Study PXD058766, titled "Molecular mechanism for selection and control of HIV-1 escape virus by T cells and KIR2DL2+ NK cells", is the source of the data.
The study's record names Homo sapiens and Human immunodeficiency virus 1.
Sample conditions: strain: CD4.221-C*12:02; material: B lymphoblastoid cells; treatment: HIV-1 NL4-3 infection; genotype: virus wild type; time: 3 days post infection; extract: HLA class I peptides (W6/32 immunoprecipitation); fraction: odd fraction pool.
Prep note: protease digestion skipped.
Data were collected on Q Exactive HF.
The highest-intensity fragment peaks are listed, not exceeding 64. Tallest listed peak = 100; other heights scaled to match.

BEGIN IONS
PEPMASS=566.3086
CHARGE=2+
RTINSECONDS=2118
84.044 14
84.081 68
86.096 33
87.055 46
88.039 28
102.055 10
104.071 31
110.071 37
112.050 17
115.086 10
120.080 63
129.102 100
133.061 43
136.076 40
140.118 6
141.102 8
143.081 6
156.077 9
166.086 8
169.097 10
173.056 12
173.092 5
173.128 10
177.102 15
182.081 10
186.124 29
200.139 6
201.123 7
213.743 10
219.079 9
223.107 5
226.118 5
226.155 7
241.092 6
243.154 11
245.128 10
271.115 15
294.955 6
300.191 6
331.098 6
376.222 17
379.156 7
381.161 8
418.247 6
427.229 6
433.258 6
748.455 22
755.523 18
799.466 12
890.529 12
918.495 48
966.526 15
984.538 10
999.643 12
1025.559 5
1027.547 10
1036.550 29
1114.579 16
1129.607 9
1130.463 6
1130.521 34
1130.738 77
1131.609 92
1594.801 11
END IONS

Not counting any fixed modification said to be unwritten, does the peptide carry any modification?
None to report.

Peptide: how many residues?
The peptide has 9 residues.

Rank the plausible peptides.
  NVHRIKSMF | 0.95

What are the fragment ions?
166.09: y1
918.50: y7
748.46: b6
418.25: b7 2+
966.53: b8
87.06: a1
186.12: a2
1131.61: precursor
84.08: K-NH3 immonium
86.10: L/I immonium
110.07: H immonium
120.08: F immonium